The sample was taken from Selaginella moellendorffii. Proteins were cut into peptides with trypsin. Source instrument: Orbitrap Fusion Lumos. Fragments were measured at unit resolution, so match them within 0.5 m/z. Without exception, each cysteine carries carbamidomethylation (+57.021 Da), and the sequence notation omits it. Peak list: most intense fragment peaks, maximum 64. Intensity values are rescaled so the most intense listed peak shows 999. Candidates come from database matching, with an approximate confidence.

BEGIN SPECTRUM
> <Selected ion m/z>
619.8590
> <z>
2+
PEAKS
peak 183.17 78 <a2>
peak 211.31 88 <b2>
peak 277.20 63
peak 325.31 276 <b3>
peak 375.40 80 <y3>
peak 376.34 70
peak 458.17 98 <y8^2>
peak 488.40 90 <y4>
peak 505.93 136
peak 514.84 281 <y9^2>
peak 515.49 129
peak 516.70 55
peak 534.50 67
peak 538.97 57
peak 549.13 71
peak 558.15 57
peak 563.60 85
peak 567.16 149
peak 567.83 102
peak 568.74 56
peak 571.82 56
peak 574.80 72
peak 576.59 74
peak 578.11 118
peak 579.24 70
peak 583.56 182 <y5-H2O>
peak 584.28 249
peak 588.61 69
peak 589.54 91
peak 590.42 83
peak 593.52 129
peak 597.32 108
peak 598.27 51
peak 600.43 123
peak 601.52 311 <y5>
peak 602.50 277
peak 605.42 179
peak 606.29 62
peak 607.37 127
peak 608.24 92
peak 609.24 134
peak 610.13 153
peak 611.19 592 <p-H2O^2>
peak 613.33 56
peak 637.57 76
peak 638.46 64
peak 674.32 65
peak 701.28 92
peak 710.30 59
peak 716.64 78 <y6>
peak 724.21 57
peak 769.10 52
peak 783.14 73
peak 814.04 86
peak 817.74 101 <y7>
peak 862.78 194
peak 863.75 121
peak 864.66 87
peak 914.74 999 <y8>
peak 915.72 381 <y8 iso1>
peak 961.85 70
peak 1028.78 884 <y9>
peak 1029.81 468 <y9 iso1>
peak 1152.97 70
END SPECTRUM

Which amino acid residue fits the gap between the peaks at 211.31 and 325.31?
Gap 114.00: asparagine (N), residue mass 114.04.

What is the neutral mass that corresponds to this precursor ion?
Neutral mass: 1237.703 Da; formula: (m/z − 1.00728) × 2.

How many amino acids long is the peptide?
Length: 11 residues.

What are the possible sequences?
{"PINPTDLISIR": "99%"}

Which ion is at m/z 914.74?
m/z 914.74 = y8; the last 8 residues (PTDLISIR), charge 1+.

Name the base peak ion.
At m/z 914.74 the ion is y8, which denotes the last 8 residues (PTDLISIR), charge 1+.

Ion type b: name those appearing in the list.
b2 and b3.

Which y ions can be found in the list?
y3, y4, y5, y6, y7, y8 and y9.